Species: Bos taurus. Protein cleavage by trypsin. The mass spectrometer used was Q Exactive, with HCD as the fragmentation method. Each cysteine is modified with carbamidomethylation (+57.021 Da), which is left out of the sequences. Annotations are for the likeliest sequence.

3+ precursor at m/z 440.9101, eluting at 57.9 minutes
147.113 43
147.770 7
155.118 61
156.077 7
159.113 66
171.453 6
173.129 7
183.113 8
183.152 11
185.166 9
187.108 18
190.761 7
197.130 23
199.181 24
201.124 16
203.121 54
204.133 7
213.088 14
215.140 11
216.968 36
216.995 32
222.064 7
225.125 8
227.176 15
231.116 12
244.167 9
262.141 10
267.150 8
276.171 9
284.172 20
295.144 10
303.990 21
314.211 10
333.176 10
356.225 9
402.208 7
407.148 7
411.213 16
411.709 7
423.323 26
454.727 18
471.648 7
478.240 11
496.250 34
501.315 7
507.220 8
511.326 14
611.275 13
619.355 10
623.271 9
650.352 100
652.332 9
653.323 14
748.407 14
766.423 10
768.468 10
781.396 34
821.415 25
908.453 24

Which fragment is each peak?
y1 (147.11), a2 (159.11), b2 (187.11), y2-NH3 (267.15), y2 (284.17), y7-H2O++ (402.21), y7++ (411.21), y8++ (454.73), y4-H2O (478.24), y4 (496.25), y5 (611.28), y7 (821.42), y8 (908.45)

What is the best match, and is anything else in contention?
SVIISPLDPDHK
P(correct): 0.99

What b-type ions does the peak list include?
b2.